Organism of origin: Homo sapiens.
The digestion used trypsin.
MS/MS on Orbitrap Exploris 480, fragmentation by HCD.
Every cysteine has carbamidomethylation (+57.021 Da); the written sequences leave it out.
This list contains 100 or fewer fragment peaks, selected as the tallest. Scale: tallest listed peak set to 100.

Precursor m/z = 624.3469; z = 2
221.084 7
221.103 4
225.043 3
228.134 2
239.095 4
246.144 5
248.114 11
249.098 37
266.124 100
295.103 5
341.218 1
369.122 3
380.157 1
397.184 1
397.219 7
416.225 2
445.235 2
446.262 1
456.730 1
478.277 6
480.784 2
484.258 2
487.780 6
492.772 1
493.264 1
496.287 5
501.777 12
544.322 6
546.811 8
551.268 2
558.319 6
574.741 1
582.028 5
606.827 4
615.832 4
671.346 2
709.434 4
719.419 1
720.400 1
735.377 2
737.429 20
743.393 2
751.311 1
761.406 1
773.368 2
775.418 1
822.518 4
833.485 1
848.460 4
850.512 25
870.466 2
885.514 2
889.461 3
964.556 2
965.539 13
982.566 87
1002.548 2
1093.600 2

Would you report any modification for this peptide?
None to report.

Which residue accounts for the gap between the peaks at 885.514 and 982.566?
The observed gap, 97.052, agrees with the residue mass of proline (P), 97.053.

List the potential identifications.
HQPGGGKVQIIN - confident

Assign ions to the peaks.
y2-18 at 228.134, y2 at 246.144, b2-18 at 248.114, b2-17 at 249.098, b2 at 266.124, y3-18 at 341.218, internal-PGGGK at 397.219, b9(2+) at 445.235, b10-18(2+) at 492.772, b10-17(2+) at 493.264, internal-PGGGKV at 496.287, b10(2+) at 501.777, b11(2+) at 558.319, p-17(2+) at 615.832, b8-18 at 743.393, b8 at 761.406, y9 at 885.514, b9 at 889.461, y10-17 at 965.539, y10 at 982.566, b10 at 1002.548, y11-17 at 1093.600

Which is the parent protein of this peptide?
Microtubule-associated protein tau (MAPT, P10636), residues 585 to 596.

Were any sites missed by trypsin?
1; cleavage was missed after K7.